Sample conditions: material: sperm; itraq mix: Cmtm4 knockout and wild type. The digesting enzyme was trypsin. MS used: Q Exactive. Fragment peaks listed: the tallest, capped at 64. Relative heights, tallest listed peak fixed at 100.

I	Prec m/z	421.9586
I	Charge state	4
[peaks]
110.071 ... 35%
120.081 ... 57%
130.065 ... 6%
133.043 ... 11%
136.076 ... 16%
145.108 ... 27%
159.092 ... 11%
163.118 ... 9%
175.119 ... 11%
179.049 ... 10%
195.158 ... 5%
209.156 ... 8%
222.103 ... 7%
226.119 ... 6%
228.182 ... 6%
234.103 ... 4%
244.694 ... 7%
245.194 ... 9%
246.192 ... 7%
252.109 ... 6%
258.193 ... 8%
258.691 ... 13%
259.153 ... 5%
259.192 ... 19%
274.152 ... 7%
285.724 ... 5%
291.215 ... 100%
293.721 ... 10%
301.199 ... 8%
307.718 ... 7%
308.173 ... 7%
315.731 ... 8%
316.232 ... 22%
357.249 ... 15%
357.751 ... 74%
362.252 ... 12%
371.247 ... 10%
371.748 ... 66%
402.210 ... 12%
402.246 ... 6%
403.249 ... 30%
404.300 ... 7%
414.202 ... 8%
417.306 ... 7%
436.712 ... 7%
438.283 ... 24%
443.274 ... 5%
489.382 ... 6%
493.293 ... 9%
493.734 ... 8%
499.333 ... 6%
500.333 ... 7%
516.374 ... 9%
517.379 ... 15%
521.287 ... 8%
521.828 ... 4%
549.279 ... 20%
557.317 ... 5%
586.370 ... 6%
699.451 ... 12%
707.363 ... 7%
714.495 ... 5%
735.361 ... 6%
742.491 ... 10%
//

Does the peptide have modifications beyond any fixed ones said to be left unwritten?
Yes, report an iTRAQ 4-plex tag on the N-terminus, carbamidomethylation on C8 and an iTRAQ 4-plex tag on K10.

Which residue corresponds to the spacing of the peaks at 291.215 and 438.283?
The peaks are 147.068 apart, matching phenylalanine (F) with residue mass 147.068.

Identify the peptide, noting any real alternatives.
[iTRAQ4plex]-EQFWHNTC[Carbamidomethyl]FK[iTRAQ4plex]
How sure: near certain, 99%
Could also be: n/a

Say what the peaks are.
y1 = 291.22 | y2 = 438.28 | b1 = 274.15 | b2 = 402.21 | b3 = 549.28 | b4 = 735.36 | b5++ = 436.71 | b6++ = 493.73 | a3 = 521.29 | a4 = 707.36 | imm H = 110.07 | imm F = 120.08 | imm C(cam) = 133.04 | imm W = 159.09 | whole tag = 145.11

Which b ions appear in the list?
b1, b2, b3, b4, b5 and b6.

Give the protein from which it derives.
Four and a half LIM domains 4 (Fhl4, Q8CDC8), residues 57 to 66.